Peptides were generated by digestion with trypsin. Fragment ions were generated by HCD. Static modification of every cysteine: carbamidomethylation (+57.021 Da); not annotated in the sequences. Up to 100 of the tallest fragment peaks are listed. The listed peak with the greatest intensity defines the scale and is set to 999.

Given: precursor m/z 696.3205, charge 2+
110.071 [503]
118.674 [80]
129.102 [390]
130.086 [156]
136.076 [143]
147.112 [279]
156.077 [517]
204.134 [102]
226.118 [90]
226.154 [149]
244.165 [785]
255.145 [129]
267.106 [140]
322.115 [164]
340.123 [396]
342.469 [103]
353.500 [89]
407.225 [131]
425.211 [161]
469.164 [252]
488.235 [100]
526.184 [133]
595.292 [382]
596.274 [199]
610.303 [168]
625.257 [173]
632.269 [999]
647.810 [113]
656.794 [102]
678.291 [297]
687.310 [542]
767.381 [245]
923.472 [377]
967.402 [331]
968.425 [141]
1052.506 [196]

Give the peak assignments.
y1 (147.112), y2 (244.165), y3 (407.225), y7 (767.381), y9 (923.472), y10 (1052.506), y11^2 (595.292), b3 (340.123), b4 (469.164), b5 (526.184), b6 (625.257), y1-H2O (129.102), y1-NH3 (130.086), y2-H2O (226.154), y8-NH3^2 (425.211), b3-H2O (322.115), b7-H2O (678.291), b10-H2O (967.402), precursor-H2O^2 (687.310), int. HE (267.106), imm(H) (110.071), imm(Y) (136.076)

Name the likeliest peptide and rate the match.
1. SDHEGVASTTYPK	very likely

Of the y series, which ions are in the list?
y1, y2, y3, y7, y9, y10 and y11.

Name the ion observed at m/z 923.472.
You are looking at y9 at m/z 923.472, which corresponds to the last 9 residues (GVASTTYPK), charge 1+.

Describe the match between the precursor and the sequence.
Error in ppm: -7.2 (calculated m/z 696.3255).

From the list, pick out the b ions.
b3, b4, b5 and b6.